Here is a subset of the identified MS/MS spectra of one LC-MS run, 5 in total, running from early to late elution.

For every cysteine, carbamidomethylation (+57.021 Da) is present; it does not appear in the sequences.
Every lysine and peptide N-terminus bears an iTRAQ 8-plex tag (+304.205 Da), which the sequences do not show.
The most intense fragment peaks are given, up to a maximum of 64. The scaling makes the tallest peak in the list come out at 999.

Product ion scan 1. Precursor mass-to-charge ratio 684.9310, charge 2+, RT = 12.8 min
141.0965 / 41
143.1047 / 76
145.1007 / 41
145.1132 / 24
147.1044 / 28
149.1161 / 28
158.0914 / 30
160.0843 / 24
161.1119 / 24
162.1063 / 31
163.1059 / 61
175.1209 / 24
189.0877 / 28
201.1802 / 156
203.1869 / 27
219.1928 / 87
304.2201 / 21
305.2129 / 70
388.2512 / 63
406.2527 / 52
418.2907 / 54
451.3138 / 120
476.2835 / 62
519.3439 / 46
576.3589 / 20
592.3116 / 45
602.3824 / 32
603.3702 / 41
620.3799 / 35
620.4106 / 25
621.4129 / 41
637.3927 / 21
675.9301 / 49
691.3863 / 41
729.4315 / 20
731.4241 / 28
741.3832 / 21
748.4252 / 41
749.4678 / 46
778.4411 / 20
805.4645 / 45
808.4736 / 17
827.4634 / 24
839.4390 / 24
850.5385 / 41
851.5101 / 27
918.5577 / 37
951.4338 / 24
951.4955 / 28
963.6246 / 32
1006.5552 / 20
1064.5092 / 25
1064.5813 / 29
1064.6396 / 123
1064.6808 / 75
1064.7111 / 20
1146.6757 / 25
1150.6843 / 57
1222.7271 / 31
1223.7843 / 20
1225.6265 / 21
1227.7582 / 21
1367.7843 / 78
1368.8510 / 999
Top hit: TLTQGLK 95%
Chemical formula: C47[13C]14H109N15[15N]2O17; Calculated mass: 1367.8598 Da; Cleavages seen: 6 of 6
Peak assignments:
141.0965 / 41 unassigned
143.1047 / 76 unassigned
145.1007 / 41 unassigned
145.1132 / 24 unassigned
147.1044 / 28 unassigned
149.1161 / 28 unassigned
158.0914 / 30 unassigned
160.0843 / 24 unassigned
161.1119 / 24 unassigned
162.1063 / 31 unassigned
163.1059 / 61 unassigned
175.1209 / 24 unassigned
189.0877 / 28 unassigned
201.1802 / 156 unassigned
203.1869 / 27 unassigned
219.1928 / 87 unassigned
304.2201 / 21 unassigned
305.2129 / 70 unassigned
388.2512 / 63 unassigned
406.2527 / 52 b1
418.2907 / 54 unassigned
451.3138 / 120 y1
476.2835 / 62 unassigned
519.3439 / 46 b2
576.3589 / 20 unassigned
592.3116 / 45 unassigned
602.3824 / 32 b3-H2O
603.3702 / 41 unassigned
620.3799 / 35 b3
620.4106 / 25 unassigned
621.4129 / 41 y3
637.3927 / 21 unassigned
675.9301 / 49 prec-H2O++
691.3863 / 41 unassigned
729.4315 / 20 unassigned
731.4241 / 28 b4-NH3
741.3832 / 21 unassigned
748.4252 / 41 unassigned
749.4678 / 46 y4
778.4411 / 20 unassigned
805.4645 / 45 b5
808.4736 / 17 unassigned
827.4634 / 24 unassigned
839.4390 / 24 unassigned
850.5385 / 41 y5
851.5101 / 27 unassigned
918.5577 / 37 b6
951.4338 / 24 unassigned
951.4955 / 28 unassigned
963.6246 / 32 y6
1006.5552 / 20 unassigned
1064.5092 / 25 unassigned
1064.5813 / 29 unassigned
1064.6396 / 123 unassigned
1064.6808 / 75 unassigned
1064.7111 / 20 unassigned
1146.6757 / 25 unassigned
1150.6843 / 57 unassigned
1222.7271 / 31 unassigned
1223.7843 / 20 unassigned
1225.6265 / 21 unassigned
1227.7582 / 21 unassigned
1367.7843 / 78 unassigned
1368.8510 / 999 prec

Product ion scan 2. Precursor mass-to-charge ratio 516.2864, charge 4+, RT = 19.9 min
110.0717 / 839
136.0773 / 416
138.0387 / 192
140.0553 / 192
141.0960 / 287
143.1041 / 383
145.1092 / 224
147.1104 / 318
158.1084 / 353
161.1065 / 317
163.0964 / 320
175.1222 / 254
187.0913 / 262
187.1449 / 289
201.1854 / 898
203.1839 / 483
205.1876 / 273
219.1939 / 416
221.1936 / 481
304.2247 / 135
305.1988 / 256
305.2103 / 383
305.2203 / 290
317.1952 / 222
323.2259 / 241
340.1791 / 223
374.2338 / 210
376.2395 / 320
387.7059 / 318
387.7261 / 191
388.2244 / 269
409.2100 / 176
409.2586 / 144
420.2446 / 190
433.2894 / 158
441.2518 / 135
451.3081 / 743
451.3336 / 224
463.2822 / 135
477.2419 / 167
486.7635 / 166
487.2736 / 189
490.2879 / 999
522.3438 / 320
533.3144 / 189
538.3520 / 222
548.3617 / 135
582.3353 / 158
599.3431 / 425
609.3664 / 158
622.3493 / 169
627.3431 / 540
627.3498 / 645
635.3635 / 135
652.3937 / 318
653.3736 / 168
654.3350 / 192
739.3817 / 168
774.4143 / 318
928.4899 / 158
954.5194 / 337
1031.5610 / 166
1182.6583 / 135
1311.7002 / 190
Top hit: ANHFPTPLEVSNK 98%
Chemical formula: C79[13C]14H148N24[15N]2O26; Calculated mass: 2061.1468 Da; Cleavages seen: 7 of 12
Peak assignments:
110.0717 / 839 Imm-H
136.0773 / 416 unassigned
138.0387 / 192 unassigned
140.0553 / 192 unassigned
141.0960 / 287 unassigned
143.1041 / 383 unassigned
145.1092 / 224 unassigned
147.1104 / 318 unassigned
158.1084 / 353 unassigned
161.1065 / 317 unassigned
163.0964 / 320 unassigned
175.1222 / 254 unassigned
187.0913 / 262 unassigned
187.1449 / 289 unassigned
201.1854 / 898 unassigned
203.1839 / 483 unassigned
205.1876 / 273 unassigned
219.1939 / 416 unassigned
221.1936 / 481 unassigned
304.2247 / 135 unassigned
305.1988 / 256 unassigned
305.2103 / 383 whole tag
305.2203 / 290 unassigned
317.1952 / 222 unassigned
323.2259 / 241 unassigned
340.1791 / 223 unassigned
374.2338 / 210 unassigned
376.2395 / 320 y4++
387.7059 / 318 unassigned
387.7261 / 191 unassigned
388.2244 / 269 unassigned
409.2100 / 176 unassigned
409.2586 / 144 unassigned
420.2446 / 190 unassigned
433.2894 / 158 unassigned
441.2518 / 135 unassigned
451.3081 / 743 unassigned
451.3336 / 224 unassigned
463.2822 / 135 unassigned
477.2419 / 167 unassigned
486.7635 / 166 b6++
487.2736 / 189 unassigned
490.2879 / 999 b2
522.3438 / 320 unassigned
533.3144 / 189 unassigned
538.3520 / 222 unassigned
548.3617 / 135 unassigned
582.3353 / 158 unassigned
599.3431 / 425 unassigned
609.3664 / 158 unassigned
622.3493 / 169 unassigned
627.3431 / 540 unassigned
627.3498 / 645 b3
635.3635 / 135 y3-NH3
652.3937 / 318 y3
653.3736 / 168 unassigned
654.3350 / 192 unassigned
739.3817 / 168 unassigned
774.4143 / 318 b4
928.4899 / 158 unassigned
954.5194 / 337 b6-H2O
1031.5610 / 166 unassigned
1182.6583 / 135 b8
1311.7002 / 190 b9

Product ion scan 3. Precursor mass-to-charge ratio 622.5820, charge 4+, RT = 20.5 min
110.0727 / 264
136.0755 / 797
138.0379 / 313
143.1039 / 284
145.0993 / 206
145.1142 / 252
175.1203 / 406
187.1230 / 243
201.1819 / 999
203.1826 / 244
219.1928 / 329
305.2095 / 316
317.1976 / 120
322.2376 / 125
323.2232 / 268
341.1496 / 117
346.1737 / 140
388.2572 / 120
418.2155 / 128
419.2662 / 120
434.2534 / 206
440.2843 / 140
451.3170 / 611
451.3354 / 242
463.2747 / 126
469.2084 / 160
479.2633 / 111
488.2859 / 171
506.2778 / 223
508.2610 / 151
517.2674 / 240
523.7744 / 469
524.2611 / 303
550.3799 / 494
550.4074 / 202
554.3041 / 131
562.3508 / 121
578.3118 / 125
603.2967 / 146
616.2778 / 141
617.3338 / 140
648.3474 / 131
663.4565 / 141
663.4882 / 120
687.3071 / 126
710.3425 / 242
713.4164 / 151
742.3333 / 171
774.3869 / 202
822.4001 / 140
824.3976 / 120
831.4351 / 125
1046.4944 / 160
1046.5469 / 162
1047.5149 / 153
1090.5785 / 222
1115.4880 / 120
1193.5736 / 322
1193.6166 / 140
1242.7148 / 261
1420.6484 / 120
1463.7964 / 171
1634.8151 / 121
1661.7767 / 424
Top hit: HFRGEDFPEQNYIVK 99%
Chemical formula: C100[13C]14H171N29[15N]2O31; Calculated mass: 2486.3168 Da; Cleavages seen: 7 of 14; Protein: Formate dehydrogenase, mitochondrial (Ahy_A05g022553, A0A444Z225)
Peak assignments:
110.0727 / 264 Imm-H
136.0755 / 797 Imm-Y
138.0379 / 313 unassigned
143.1039 / 284 unassigned
145.0993 / 206 unassigned
145.1142 / 252 unassigned
175.1203 / 406 unassigned
187.1230 / 243 unassigned
201.1819 / 999 unassigned
203.1826 / 244 unassigned
219.1928 / 329 unassigned
305.2095 / 316 unassigned
317.1976 / 120 unassigned
322.2376 / 125 unassigned
323.2232 / 268 unassigned
341.1496 / 117 unassigned
346.1737 / 140 unassigned
388.2572 / 120 unassigned
418.2155 / 128 unassigned
419.2662 / 120 unassigned
434.2534 / 206 unassigned
440.2843 / 140 unassigned
451.3170 / 611 y1
451.3354 / 242 unassigned
463.2747 / 126 unassigned
469.2084 / 160 internal PEQN
479.2633 / 111 unassigned
488.2859 / 171 unassigned
506.2778 / 223 unassigned
508.2610 / 151 unassigned
517.2674 / 240 unassigned
523.7744 / 469 b6++
524.2611 / 303 unassigned
550.3799 / 494 y2
550.4074 / 202 unassigned
554.3041 / 131 unassigned
562.3508 / 121 unassigned
578.3118 / 125 unassigned
603.2967 / 146 unassigned
616.2778 / 141 unassigned
617.3338 / 140 unassigned
648.3474 / 131 unassigned
663.4565 / 141 unassigned
663.4882 / 120 unassigned
687.3071 / 126 unassigned
710.3425 / 242 b9++
713.4164 / 151 unassigned
742.3333 / 171 unassigned
774.3869 / 202 b10++
822.4001 / 140 b11-H2O++
824.3976 / 120 unassigned
831.4351 / 125 unassigned
1046.4944 / 160 unassigned
1046.5469 / 162 b6
1047.5149 / 153 unassigned
1090.5785 / 222 unassigned
1115.4880 / 120 unassigned
1193.5736 / 322 unassigned
1193.6166 / 140 b7
1242.7148 / 261 unassigned
1420.6484 / 120 unassigned
1463.7964 / 171 unassigned
1634.8151 / 121 unassigned
1661.7767 / 424 b11

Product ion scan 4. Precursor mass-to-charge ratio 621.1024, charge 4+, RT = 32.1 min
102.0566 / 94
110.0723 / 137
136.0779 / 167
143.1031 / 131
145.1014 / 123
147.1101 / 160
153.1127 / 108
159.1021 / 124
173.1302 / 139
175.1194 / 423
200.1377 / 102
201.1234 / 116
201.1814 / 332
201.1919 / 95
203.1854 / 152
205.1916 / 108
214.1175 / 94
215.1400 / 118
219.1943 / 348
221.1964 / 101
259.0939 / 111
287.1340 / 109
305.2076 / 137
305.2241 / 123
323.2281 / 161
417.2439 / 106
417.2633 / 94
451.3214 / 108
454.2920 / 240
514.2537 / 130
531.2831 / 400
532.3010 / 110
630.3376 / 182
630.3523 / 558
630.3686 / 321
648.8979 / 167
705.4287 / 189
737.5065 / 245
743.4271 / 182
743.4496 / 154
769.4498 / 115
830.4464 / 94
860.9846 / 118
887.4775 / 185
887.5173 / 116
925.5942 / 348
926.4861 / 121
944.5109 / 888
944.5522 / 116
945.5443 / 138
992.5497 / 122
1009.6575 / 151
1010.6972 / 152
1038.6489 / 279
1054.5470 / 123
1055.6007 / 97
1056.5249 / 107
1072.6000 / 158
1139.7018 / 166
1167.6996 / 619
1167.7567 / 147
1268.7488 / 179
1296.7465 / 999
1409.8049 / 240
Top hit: KTSLEELQGGSLVNLER 99%
Chemical formula: C93[13C]14H185N29[15N]2O35; Calculated mass: 2480.4060 Da; Cleavages seen: 13 of 16
Peak assignments:
102.0566 / 94 unassigned
110.0723 / 137 unassigned
136.0779 / 167 unassigned
143.1031 / 131 unassigned
145.1014 / 123 unassigned
147.1101 / 160 unassigned
153.1127 / 108 unassigned
159.1021 / 124 unassigned
173.1302 / 139 unassigned
175.1194 / 423 y1
200.1377 / 102 unassigned
201.1234 / 116 internal SL
201.1814 / 332 unassigned
201.1919 / 95 unassigned
203.1854 / 152 unassigned
205.1916 / 108 unassigned
214.1175 / 94 internal VN
215.1400 / 118 unassigned
219.1943 / 348 unassigned
221.1964 / 101 unassigned
259.0939 / 111 unassigned
287.1340 / 109 y2-NH3
305.2076 / 137 whole tag
305.2241 / 123 unassigned
323.2281 / 161 unassigned
417.2439 / 106 y3
417.2633 / 94 unassigned
451.3214 / 108 unassigned
454.2920 / 240 b3-H2O++
514.2537 / 130 y4-NH3
531.2831 / 400 y4
532.3010 / 110 unassigned
630.3376 / 182 unassigned
630.3523 / 558 y5
630.3686 / 321 unassigned
648.8979 / 167 unassigned
705.4287 / 189 b7++
737.5065 / 245 b1
743.4271 / 182 unassigned
743.4496 / 154 y6
769.4498 / 115 b8++
830.4464 / 94 unassigned
860.9846 / 118 b11-H2O++
887.4775 / 185 y8
887.5173 / 116 unassigned
925.5942 / 348 b3
926.4861 / 121 y9-H2O
944.5109 / 888 y9
944.5522 / 116 unassigned
945.5443 / 138 unassigned
992.5497 / 122 unassigned
1009.6575 / 151 unassigned
1010.6972 / 152 unassigned
1038.6489 / 279 b4
1054.5470 / 123 y10-H2O
1055.6007 / 97 unassigned
1056.5249 / 107 unassigned
1072.6000 / 158 unassigned
1139.7018 / 166 unassigned
1167.6996 / 619 b5
1167.7567 / 147 unassigned
1268.7488 / 179 unassigned
1296.7465 / 999 b6
1409.8049 / 240 unassigned

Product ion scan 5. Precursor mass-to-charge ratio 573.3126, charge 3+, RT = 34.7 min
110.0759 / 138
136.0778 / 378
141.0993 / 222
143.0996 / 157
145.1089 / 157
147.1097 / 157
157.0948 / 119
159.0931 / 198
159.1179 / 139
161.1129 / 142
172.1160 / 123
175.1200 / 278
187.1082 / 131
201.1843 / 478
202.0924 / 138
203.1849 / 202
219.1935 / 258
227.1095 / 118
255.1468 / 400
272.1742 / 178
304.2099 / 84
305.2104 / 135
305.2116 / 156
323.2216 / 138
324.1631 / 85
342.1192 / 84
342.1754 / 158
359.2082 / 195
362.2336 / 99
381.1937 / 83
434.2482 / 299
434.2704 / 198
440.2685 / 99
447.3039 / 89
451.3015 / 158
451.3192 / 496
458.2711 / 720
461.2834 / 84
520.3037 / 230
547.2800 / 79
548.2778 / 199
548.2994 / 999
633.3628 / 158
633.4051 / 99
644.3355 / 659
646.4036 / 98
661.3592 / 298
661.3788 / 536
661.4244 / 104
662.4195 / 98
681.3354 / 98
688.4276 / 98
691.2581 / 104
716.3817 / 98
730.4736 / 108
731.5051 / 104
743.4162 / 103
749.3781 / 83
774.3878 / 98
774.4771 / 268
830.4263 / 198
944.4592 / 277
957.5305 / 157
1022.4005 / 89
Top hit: ENLLNSVADVSPR 99%
Chemical formula: C66[13C]7H124N21[15N]O25; Calculated mass: 1716.9313 Da; Cleavages seen: 11 of 12; Protein: Acyl-coenzyme A oxidase (Ahy_A03g015158, A0A445DZS7)
Peak assignments:
110.0759 / 138 unassigned
136.0778 / 378 unassigned
141.0993 / 222 unassigned
143.0996 / 157 unassigned
145.1089 / 157 unassigned
147.1097 / 157 unassigned
157.0948 / 119 unassigned
159.0931 / 198 unassigned
159.1179 / 139 unassigned
161.1129 / 142 unassigned
172.1160 / 123 unassigned
175.1200 / 278 y1
187.1082 / 131 internal SV
201.1843 / 478 unassigned
202.0924 / 138 unassigned
203.1849 / 202 unassigned
219.1935 / 258 unassigned
227.1095 / 118 unassigned
255.1468 / 400 y2-NH3
272.1742 / 178 y2
304.2099 / 84 unassigned
305.2104 / 135 unassigned
305.2116 / 156 whole tag
323.2216 / 138 unassigned
324.1631 / 85 unassigned
342.1192 / 84 unassigned
342.1754 / 158 y3-NH3
359.2082 / 195 y3
362.2336 / 99 unassigned
381.1937 / 83 unassigned
434.2482 / 299 b1
434.2704 / 198 unassigned
440.2685 / 99 y4-H2O
447.3039 / 89 unassigned
451.3015 / 158 unassigned
451.3192 / 496 unassigned
458.2711 / 720 y4
461.2834 / 84 unassigned
520.3037 / 230 a2
547.2800 / 79 unassigned
548.2778 / 199 unassigned
548.2994 / 999 b2
633.3628 / 158 unassigned
633.4051 / 99 unassigned
644.3355 / 659 y6
646.4036 / 98 unassigned
661.3592 / 298 unassigned
661.3788 / 536 b3
661.4244 / 104 unassigned
662.4195 / 98 unassigned
681.3354 / 98 unassigned
688.4276 / 98 unassigned
691.2581 / 104 unassigned
716.3817 / 98 unassigned
730.4736 / 108 unassigned
731.5051 / 104 unassigned
743.4162 / 103 y7
749.3781 / 83 unassigned
774.3878 / 98 unassigned
774.4771 / 268 b4
830.4263 / 198 y8
944.4592 / 277 unassigned
957.5305 / 157 b6-H2O
1022.4005 / 89 unassigned

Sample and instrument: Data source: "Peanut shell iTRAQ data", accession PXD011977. Species: Arachis hypogaea. Recorded for this sample: run type: fraction series; material: shell; extract: high-pH reversed-phase peptide fraction; itraq channels: mixed treatment conditions. Proteins were cut into peptides with trypsin. Mass spectrometer: TripleTOF 5600.